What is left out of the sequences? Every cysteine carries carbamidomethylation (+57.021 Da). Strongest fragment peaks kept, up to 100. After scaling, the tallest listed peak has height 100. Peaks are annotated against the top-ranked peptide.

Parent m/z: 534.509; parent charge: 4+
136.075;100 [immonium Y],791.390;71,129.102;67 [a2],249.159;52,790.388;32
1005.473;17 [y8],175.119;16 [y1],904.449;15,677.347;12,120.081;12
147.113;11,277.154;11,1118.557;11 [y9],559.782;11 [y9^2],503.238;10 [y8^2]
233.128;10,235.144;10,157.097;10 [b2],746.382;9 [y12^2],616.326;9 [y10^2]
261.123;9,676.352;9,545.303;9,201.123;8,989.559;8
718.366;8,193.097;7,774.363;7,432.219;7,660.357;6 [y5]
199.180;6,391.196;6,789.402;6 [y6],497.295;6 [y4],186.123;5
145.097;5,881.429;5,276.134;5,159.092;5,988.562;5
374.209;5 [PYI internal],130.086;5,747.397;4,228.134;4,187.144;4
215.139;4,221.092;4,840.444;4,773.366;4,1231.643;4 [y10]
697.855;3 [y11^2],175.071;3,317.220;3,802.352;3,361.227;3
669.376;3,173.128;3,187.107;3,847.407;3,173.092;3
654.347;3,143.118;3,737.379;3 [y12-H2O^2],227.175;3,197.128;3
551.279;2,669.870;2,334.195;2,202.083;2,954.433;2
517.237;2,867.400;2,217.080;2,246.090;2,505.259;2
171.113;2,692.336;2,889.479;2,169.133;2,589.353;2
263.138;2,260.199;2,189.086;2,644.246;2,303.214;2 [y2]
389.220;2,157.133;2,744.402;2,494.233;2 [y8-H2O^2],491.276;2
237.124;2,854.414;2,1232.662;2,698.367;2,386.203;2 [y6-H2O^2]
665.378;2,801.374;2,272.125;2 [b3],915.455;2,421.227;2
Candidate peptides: {"GVDSNGNPYILTDEYGHKR": "99%"}
PTMs: none
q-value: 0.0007
Observed mass: 2134.007 Da
Order taken from the database: G1-V2, S4-N7, T12-D13, G16-H17

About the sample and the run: Proteins were cut into peptides with trypsin. For these measurements the instrument was Q Exactive HF and fragmentation was done by HCD.